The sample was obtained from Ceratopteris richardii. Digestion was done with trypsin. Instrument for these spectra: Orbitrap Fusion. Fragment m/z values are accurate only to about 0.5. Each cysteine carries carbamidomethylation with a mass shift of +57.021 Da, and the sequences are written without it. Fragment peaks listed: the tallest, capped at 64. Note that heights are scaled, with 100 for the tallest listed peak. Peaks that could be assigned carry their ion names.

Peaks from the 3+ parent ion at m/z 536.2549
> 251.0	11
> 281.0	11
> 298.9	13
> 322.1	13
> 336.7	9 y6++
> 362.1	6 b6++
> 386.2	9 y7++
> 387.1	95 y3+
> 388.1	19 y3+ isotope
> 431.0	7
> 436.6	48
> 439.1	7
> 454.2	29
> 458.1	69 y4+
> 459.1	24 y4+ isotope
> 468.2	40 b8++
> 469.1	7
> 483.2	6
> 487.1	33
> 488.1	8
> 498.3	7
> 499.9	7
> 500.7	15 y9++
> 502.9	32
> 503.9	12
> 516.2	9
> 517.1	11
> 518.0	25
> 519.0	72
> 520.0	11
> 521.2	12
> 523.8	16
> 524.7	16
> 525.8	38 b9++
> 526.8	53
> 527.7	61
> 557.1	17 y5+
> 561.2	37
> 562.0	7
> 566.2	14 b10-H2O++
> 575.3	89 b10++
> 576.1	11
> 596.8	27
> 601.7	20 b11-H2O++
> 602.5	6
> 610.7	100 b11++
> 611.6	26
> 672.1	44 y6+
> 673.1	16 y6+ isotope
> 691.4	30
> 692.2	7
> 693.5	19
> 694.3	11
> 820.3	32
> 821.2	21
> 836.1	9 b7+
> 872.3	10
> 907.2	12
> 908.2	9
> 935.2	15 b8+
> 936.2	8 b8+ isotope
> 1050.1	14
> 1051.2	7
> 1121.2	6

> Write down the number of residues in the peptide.
Length: 14 residues.

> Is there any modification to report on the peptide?
No.

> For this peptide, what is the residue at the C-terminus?
Arginine, symbol R.

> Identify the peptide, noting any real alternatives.
GYSYHDIVDVAPDR - firm